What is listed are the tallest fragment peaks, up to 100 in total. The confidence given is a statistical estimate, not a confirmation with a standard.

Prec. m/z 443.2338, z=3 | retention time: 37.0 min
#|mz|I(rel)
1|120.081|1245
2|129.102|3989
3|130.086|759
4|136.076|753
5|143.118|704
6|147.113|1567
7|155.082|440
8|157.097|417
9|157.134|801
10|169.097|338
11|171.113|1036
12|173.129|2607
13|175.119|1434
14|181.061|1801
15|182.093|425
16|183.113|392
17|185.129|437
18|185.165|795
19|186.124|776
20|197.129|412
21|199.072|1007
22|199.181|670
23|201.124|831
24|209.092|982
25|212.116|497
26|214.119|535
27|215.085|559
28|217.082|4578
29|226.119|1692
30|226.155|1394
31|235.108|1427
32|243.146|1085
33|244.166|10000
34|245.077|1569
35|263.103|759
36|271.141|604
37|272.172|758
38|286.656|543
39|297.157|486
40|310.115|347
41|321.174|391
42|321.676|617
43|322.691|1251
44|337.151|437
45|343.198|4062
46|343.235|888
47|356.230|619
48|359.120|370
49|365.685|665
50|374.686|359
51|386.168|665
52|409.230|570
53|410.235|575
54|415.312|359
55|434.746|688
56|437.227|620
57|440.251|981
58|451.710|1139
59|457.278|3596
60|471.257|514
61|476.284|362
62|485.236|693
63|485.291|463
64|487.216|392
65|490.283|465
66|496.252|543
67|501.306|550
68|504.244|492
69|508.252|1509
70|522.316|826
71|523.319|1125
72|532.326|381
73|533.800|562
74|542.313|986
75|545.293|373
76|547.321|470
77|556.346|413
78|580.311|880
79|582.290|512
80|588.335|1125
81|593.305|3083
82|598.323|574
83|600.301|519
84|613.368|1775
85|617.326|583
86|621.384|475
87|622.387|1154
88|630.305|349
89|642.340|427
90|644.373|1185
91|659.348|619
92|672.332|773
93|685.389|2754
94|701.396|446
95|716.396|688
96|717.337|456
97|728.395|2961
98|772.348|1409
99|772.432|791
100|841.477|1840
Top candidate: DENKIDGVNVPK - 99%
PTMs: none | Elemental formula: C56H94N16O21 | Calculated monoisotopic mass: 1326.6779 Da | Mass error: +1.2 ppm | Matched intensity: 44% | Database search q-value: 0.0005 | Neutral mass: 1326.680 Da | Residues whose order the peaks leave open: D1-E2
Fragment ions:
ion	m/z
y2	244.166
a2	217.082
y1-H2O	129.102
y4	457.278
y7	728.395
y8	841.477
y6	613.368
b2	245.077
y1	147.113
b4-H2O²⁺	235.108
b7	772.348
y2-H2O	226.155
y10²⁺	542.313
y4-NH3	440.251
y3	343.235
y1-NH3	130.086
internal DGVN	386.168
p-H2O³⁺	437.227
internal NKI	356.230
internal GVN	271.141
y11-NH3²⁺	598.323
y10-NH3²⁺	533.800
b5	600.301
internal NKID	471.257
b5-H2O	582.290
y9²⁺	485.291
y5	556.346
b4	487.216
b3	359.120
y9-H2O²⁺	476.284

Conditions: The sample was obtained from Cricetulus griseus. The sample: strain: CHO-K1GS (non-antibody producing); material: cell pellet; medium: CD FortiCHO with 4 mM L-glutamine; treatment: cycloheximide before harvest; dose: 100 µg/ml for 5 min; time: 96 h (exponential phase). Protein digestion was performed with trypsin. Precursors were fragmented using HCD; instrument: Orbitrap Eclipse.